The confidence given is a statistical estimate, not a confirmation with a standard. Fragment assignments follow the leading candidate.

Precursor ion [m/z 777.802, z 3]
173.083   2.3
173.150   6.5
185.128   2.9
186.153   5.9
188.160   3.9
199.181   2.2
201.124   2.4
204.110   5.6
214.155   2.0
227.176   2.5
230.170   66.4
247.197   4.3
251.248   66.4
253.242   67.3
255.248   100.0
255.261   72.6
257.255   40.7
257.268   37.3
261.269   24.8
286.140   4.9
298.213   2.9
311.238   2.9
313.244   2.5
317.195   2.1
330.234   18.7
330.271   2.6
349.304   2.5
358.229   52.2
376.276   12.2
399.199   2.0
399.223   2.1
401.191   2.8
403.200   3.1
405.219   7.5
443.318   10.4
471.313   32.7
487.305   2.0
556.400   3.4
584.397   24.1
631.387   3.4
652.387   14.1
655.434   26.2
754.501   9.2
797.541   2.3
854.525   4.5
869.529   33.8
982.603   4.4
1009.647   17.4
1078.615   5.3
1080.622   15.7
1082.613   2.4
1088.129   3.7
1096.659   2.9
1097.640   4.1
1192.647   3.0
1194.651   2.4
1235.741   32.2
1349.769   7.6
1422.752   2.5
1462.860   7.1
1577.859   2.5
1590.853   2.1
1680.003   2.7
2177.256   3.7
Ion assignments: cleaved tag (230.170), int AVD (286.140), int IIA (298.213), a1+ (330.234), b1+ (358.229), y1+ (376.276), int IAVD (399.223), a2+ (443.318), b2+ (471.313), y2-H2O+ (487.305), a3+ (556.400), b3+ (584.397), y3+ (652.387), b4+ (655.434), b5+ (754.501), b6+ (869.529), y4+ (1009.647), b8+ (1096.659), y6+ (1235.741), y8+ (1462.860), b11+ (1680.003)
Possible peptides:
1) (tmt)-QIIAVDINPEK(tmt)FEK(tmt), 99%
Modifications: a TMT 6/10/11-plex tag on the N-terminus, a TMT 6/10/11-plex tag on K11 and a TMT 6/10/11-plex tag on K14 | Molecular formula: C99[13C]12H182N21[15N]3O29 | Theoretical neutral mass: 2330.3818 Da | Bonds covered: 10 of 13 | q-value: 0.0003 | From protein: Alcohol dehydrogenase 1-like (A0A3Q2GMJ4) | Position in protein: 219-232 | Order taken from the database: I7-N8, P9-E10, F12-E13

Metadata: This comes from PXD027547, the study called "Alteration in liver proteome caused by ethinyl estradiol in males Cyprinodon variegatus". The sample originates from Cyprinodon variegatus. Proteolysis was carried out with trypsin. Mass spectrometer: LTQ Orbitrap Elite.